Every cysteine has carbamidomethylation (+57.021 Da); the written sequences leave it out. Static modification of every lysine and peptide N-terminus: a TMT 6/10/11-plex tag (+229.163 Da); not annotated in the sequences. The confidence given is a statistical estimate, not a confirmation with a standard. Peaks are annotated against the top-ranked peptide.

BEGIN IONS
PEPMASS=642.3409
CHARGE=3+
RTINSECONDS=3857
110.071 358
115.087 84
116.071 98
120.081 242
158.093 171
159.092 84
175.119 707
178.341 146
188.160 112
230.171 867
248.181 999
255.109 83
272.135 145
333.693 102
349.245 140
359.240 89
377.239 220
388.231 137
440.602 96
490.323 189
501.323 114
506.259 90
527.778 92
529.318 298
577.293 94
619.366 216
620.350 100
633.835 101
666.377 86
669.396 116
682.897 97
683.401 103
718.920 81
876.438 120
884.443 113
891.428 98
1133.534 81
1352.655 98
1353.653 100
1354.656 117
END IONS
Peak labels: y1 +R = 175.119; y3 +VN = 388.231; b1 +F = 377.239; b2 +L = 490.323; y1-NH3 = 158.093; y2-NH3 = 272.135; y10-NH3 2+ = 506.259; y12-H2O 2+ = 633.835; a1 = 349.245; immonium F = 120.081; cleaved tag = 230.171
Top hit: FLEQQNAALAAEVNR plus a sodium ion in place of a proton (+21.982 Da), site not determined (low)

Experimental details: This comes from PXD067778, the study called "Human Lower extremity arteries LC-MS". Organism: Homo sapiens. The study screens proteins in lower extremity arteries from patients with type 2 diabetes and from non-diabetic controls to find therapeutic targets for diabetic vascular complications. Three diabetic and three control artery samples, obtained at amputation, were labelled with a 6-plex TMT and measured together in repeated injections. Digestion enzyme: trypsin. The mass spectrometer used was TripleTOF 5600, with HCD as the fragmentation method.